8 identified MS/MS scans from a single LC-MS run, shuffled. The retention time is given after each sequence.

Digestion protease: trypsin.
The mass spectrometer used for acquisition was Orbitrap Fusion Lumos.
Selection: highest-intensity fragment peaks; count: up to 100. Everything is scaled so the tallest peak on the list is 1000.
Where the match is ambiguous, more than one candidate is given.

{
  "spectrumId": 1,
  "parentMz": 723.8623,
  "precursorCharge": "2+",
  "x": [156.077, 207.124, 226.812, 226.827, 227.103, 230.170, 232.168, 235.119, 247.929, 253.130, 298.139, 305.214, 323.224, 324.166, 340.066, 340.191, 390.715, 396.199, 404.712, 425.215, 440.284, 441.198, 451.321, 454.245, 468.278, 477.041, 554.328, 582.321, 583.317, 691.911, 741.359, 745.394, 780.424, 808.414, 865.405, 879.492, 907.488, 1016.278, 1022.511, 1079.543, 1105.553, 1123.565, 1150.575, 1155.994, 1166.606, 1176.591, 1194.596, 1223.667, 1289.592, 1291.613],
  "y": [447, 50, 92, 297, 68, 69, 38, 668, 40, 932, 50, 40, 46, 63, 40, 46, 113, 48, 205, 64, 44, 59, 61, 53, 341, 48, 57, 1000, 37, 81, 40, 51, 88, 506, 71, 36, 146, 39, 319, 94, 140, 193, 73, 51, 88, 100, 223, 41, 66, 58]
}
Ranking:
#1 [TMTpro]-YNPEVDTAPH	99%
Labelled peaks: y1+ at 156.077, y2+ at 253.130, y3+ at 324.166, y4+ at 425.215, y8+ at 865.405, b1+ at 468.278, b2+ at 582.321, b4+ at 808.414, b5+ at 907.488, b6+ at 1022.511, b7+ at 1123.565, b8+ at 1194.596, y2-H2O+ at 235.119, b7-H2O+ at 1105.553, b8-H2O+ at 1176.591, a1+ at 440.284, a2+ at 554.328, a4+ at 780.424, a5+ at 879.492, a8+ at 1166.606, internal PE at 227.103, internal PEVD at 441.198, cleaved tag at 305.214
Eluted at 43.9 min

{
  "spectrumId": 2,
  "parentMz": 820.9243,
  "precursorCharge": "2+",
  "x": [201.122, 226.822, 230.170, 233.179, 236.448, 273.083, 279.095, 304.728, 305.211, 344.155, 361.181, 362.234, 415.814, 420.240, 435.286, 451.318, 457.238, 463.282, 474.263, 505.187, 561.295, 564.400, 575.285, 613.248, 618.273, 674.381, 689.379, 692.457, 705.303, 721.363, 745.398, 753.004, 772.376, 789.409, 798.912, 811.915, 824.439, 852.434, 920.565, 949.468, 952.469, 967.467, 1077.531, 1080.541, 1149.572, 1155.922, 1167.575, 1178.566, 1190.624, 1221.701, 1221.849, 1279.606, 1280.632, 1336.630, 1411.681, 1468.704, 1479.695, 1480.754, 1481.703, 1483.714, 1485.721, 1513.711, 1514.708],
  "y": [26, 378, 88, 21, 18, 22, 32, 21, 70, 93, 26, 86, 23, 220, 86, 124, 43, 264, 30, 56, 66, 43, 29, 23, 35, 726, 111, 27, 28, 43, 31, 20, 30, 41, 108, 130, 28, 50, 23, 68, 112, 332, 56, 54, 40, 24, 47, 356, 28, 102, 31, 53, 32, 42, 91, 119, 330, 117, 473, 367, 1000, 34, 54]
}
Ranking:
#1 [TMTpro]-GTPEYN[Deamidated]ISLGER	99%
Labelled peaks: y3+ at 361.181, y4+ at 474.263, y5+ at 561.295, y6+ at 674.381, y7+ at 789.409, y8+ at 952.469, y10+ at 1178.566, y11+ at 1279.606, b1+ at 362.234, b2+ at 463.282, b4+ at 689.379, b5+ at 852.434, b6+ at 967.467, b7+ at 1080.541, b8+ at 1167.575, y3-NH3+ at 344.155, y4-NH3+ at 457.238, y7-NH3+ at 772.376, b6-H2O+ at 949.468, b8-H2O+ at 1149.572, a2+ at 435.286, a5+ at 824.439, prec-H2O++ at 811.915, internal PEYN[Deamidated] at 505.187, internal PEYN[Deamidated]I at 618.273, internal PEYN[Deamidated]IS at 705.303, cleaved tag at 305.211
Eluted at 58.6 min

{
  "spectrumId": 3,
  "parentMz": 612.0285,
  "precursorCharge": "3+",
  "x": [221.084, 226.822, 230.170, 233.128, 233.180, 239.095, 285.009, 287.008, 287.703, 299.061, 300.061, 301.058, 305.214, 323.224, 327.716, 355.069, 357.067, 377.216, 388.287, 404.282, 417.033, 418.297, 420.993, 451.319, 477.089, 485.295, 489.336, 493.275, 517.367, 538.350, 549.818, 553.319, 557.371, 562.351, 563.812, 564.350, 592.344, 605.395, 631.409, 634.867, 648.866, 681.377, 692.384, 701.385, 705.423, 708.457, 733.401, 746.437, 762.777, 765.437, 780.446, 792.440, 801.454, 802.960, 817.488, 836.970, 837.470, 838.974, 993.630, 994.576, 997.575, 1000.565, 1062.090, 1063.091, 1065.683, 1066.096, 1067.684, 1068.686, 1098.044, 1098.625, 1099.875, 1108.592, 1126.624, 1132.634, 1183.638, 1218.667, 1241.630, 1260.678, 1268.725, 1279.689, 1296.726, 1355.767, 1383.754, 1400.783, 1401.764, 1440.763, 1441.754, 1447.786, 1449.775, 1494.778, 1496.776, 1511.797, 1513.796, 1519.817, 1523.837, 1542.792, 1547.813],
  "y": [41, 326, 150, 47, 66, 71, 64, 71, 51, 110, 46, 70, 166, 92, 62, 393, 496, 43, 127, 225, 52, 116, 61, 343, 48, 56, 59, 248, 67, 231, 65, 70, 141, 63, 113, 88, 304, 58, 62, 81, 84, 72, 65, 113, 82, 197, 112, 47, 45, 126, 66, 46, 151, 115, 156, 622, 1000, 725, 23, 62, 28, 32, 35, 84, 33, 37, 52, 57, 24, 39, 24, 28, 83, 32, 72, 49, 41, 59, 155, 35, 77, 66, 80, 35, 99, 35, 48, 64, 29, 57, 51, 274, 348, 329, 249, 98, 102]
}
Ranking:
#1 [TMTpro]-LRPYYEGLSK[TMTpro]	99%
Labelled peaks: y1+ at 451.319, y2+ at 538.350, y4+ at 708.457, y6+ at 1000.565, y8+ at 1260.678, b1+ at 418.297, b2++ at 287.703, b5+ at 997.575, b6+ at 1126.624, b6++ at 563.812, b7+ at 1183.638, b8+ at 1296.726, b8++ at 648.866, b9+ at 1383.754, b9++ at 692.384, b2-NH3+ at 557.371, b3-NH3++ at 327.716, b4-NH3+ at 817.488, b8-NH3+ at 1279.689, a6+ at 1098.625, a8+ at 1268.725, a9+ at 1355.767, cleaved tag at 305.214
Eluted at 60.9 min

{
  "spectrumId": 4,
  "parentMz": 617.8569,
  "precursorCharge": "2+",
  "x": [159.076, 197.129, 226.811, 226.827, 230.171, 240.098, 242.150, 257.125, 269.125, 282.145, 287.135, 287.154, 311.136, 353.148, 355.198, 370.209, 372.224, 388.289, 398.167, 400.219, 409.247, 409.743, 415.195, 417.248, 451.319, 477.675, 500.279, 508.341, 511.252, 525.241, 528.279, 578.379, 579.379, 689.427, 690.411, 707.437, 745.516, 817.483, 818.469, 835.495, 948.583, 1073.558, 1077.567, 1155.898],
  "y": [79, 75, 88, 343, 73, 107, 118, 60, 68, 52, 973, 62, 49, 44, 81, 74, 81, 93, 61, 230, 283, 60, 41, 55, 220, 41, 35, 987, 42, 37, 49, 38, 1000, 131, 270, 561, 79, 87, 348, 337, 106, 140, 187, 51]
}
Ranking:
#1 TGQIQQAGK[TMTpro]	99%
Labelled peaks: y1+ at 451.319, y2+ at 508.341, y3+ at 579.379, y4+ at 707.437, y5+ at 835.495, y6+ at 948.583, b2+ at 159.076, b3+ at 287.135, b4+ at 400.219, b5+ at 528.279, y4-H2O+ at 689.427, y4-NH3+ at 690.411, y5-NH3+ at 818.469, b3-H2O+ at 269.125, b5-NH3+ at 511.252, a4+ at 372.224, a5+ at 500.279, internal QI at 242.150, internal QQ at 257.125, internal QIQ at 370.209
Eluted at 28.1 min

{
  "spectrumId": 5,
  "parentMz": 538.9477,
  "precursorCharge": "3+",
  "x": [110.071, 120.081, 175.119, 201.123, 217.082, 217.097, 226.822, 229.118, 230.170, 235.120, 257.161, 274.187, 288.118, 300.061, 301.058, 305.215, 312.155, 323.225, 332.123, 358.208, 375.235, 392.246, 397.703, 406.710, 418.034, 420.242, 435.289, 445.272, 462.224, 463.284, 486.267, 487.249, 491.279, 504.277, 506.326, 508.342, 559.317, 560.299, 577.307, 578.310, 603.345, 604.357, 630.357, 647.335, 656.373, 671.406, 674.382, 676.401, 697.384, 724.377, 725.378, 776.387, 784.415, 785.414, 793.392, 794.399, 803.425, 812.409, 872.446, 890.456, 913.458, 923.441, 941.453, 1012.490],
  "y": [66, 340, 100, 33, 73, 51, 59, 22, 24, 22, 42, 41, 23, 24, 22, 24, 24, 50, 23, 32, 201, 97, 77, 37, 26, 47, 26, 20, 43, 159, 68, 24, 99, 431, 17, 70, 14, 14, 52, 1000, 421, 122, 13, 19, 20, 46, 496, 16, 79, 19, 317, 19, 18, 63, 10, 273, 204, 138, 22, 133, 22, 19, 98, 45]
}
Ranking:
#1 [TMTpro]-SADFSEAVQ[Deamidated]TVR	99%
Labelled peaks: y1+ at 175.119, y2+ at 274.187, y3+ at 375.235, y4+ at 504.277, y5+ at 603.345, y6+ at 674.382, y7+ at 803.425, y8+ at 890.456, b1+ at 392.246, b2+ at 463.284, b3+ at 578.310, b4+ at 725.378, b5+ at 812.409, b6+ at 941.453, b7+ at 1012.490, y2-NH3+ at 257.161, y3-NH3+ at 358.208, y4-H2O+ at 486.267, y4-NH3+ at 487.249, y6-H2O+ at 656.373, y7-H2O+ at 785.414, y8-H2O+ at 872.446, b2-H2O+ at 445.272, b3-H2O+ at 560.299, b5-H2O+ at 794.399, b6-H2O+ at 923.441, a2+ at 435.289, a4+ at 697.384, a5+ at 784.415, a6+ at 913.458, internal TV at 201.123, internal SE at 217.082, internal VQ[Deamidated] at 229.118, internal SEA at 288.118, immonium F at 120.081, cleaved tag at 305.215
Eluted at 59.7 min

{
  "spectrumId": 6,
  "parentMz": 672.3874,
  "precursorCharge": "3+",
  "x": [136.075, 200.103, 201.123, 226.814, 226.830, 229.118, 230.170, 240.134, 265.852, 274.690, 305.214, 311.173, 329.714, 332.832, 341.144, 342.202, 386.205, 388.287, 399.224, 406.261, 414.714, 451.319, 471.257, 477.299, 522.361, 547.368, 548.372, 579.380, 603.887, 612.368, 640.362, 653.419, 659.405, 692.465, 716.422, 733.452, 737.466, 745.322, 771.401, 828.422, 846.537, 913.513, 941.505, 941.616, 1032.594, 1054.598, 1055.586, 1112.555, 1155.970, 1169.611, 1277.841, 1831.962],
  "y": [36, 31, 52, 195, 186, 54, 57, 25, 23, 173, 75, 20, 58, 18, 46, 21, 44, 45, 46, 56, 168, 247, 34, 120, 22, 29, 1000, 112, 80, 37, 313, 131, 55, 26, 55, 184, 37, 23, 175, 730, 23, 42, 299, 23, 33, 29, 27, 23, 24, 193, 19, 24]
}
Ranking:
#1 [TMTpro]-TAYMGLLDIGQPK[TMTpro]	99%
Labelled peaks: y1+ at 451.319, y2+ at 548.372, y2++ at 274.690, y4+ at 733.452, y5+ at 846.537, b1+ at 406.261, b2+ at 477.299, b3+ at 640.362, b4+ at 771.401, b5+ at 828.422, b6+ at 941.505, b7+ at 1054.598, b8+ at 1169.611, y3-NH3+ at 659.405, y4-NH3+ at 716.422, a3+ at 612.368, a6+ at 913.513, internal LD-CO at 201.123, internal LD at 229.118, internal LLD at 342.202, internal GLLD at 399.224, immonium Y at 136.075, cleaved tag at 305.214
Eluted at 84.5 min

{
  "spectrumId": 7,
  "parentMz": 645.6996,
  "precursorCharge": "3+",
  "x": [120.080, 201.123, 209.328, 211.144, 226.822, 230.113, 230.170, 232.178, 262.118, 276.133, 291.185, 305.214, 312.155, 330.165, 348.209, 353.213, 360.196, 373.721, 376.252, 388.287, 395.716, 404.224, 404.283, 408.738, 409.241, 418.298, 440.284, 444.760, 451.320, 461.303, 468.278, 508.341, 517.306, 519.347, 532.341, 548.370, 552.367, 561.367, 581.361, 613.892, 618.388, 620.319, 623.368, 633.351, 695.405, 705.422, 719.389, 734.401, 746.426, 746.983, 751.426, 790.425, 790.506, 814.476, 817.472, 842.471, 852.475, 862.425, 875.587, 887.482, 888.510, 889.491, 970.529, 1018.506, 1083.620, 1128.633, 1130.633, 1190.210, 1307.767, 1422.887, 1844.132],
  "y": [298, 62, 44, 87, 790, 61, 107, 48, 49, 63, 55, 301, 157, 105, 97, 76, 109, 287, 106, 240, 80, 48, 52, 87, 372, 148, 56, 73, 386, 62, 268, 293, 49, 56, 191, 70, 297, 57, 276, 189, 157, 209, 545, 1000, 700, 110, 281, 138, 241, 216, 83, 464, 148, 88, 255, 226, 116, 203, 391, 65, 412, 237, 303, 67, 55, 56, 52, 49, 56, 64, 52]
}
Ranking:
#1 [TMTpro]-YLNFQLTQN[Deamidated]GK[TMTpro]	99%
Labelled peaks: y1+ at 451.320, y2+ at 508.341, y3+ at 623.368, y4+ at 751.426, y5+ at 852.475, b1+ at 468.278, b2+ at 581.361, b3+ at 695.405, b4+ at 842.471, b5+ at 970.529, b6+ at 1083.620, a1+ at 440.284, a4+ at 814.476, immonium F at 120.080, cleaved tag at 305.214
Eluted at 76.0 min

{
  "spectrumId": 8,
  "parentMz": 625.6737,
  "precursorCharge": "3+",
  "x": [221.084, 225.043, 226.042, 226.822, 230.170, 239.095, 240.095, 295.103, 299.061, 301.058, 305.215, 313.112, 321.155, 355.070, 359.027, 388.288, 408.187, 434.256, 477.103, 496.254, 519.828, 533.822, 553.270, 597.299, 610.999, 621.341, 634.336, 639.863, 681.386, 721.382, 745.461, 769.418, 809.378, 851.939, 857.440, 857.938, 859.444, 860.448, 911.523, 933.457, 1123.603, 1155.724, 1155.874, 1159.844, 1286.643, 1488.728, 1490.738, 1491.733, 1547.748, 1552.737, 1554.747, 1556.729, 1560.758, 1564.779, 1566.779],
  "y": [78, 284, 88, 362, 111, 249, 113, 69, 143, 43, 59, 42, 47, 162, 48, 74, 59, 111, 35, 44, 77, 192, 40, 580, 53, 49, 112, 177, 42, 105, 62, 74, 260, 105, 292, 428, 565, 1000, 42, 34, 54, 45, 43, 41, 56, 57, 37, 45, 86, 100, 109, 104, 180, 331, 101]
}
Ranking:
#1 [TMTpro]-EAQ[Deamidated]K[TMTpro]PDTASYR	98%
Labelled peaks: y4+ at 496.254, y5+ at 597.299, y7+ at 809.378, y8++ at 621.341, y10++ at 721.382, b1+ at 434.256, b3+ at 634.336, b4++ at 533.822, b6++ at 639.863, b9++ at 769.418, y2-NH3+ at 321.155, y3-NH3+ at 408.187, b7-H2O++ at 681.386, cleaved tag at 305.215
Eluted at 38.7 min